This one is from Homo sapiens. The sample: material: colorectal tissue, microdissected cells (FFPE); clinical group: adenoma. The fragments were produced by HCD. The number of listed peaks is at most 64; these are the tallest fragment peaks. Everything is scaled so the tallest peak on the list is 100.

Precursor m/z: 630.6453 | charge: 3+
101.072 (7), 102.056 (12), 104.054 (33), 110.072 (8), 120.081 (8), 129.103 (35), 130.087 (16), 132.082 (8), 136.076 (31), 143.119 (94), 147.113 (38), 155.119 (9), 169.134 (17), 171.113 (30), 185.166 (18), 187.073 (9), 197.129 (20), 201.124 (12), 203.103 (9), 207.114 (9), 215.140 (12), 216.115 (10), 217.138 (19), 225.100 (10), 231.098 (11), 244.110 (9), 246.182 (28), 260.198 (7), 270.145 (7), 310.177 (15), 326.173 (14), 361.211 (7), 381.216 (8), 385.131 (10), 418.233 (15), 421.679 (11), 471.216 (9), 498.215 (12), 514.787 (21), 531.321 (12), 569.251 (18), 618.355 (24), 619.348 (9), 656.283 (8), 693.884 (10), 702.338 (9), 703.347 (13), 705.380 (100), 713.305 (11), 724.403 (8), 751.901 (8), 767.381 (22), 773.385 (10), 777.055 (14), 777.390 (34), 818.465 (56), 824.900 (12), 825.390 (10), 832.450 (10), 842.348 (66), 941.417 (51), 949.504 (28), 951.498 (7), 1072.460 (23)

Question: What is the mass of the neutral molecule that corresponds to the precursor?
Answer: 1888.914 Da = 3 × (m/z − 1.00728).

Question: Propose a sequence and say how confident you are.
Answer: SHC[+57.0215]LASGEVMISSLGDVK
Confidence: near certain, 99%

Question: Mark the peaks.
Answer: 102.056 [imm. E], 104.054 [imm. M], 110.072 [imm. H], 129.103 [y1-H2O], 130.087 [y1-NH3], 143.119 [int(LG-CO)], 147.113 [y1], 171.113 [int(LG)], 187.073 [int(GE)], 201.124 [int(IS)], 225.100 [b2], 246.182 [y2], 361.211 [y3], 385.131 [b3], 418.233 [y4], 421.679 [b8^2], 471.216 [b9^2], 498.215 [b4], 531.321 [y5], 569.251 [b5], 618.355 [y6], 656.283 [b6], 705.380 [y7], 713.305 [b7], 818.465 [y8], 824.900 [y16-NH3^2], 842.348 [b8], 941.417 [b9], 949.504 [y9], 1072.460 [b10]

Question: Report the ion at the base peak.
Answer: Ion y7 is the peak at m/z 705.380: the last 7 residues (SSLGDVK), charge 1+.

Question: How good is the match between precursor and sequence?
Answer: Since the calculated m/z is 630.6414, the error works out to +6.2 ppm.

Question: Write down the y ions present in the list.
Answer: y1, y2, y3, y4, y5, y6, y7, y8 and y9.

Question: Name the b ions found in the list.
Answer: b2, b3, b4, b5, b6, b7, b8, b9 and b10.